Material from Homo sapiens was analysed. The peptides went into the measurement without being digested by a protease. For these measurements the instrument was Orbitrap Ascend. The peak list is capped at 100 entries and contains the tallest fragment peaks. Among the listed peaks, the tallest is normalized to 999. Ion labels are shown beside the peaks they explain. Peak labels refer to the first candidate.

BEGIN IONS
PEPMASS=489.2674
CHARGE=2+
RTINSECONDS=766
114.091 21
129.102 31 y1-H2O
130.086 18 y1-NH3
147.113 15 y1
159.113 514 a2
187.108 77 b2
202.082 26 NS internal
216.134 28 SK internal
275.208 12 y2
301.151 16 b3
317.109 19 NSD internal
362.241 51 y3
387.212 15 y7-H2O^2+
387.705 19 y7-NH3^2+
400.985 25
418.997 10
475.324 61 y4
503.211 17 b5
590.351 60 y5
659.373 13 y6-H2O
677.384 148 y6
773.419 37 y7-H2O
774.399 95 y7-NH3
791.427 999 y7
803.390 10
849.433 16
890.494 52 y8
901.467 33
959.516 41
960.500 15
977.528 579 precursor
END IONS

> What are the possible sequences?
SVNSDISKK
Confidence in the match: secure, 99%

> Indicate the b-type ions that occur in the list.
b2, b3 and b5.

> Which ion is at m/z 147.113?
You are looking at y1 at m/z 147.113, which corresponds to the last residue (K), charge 1+.

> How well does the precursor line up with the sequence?
Theoretical m/z = 489.2667, thus error = +1.4 ppm.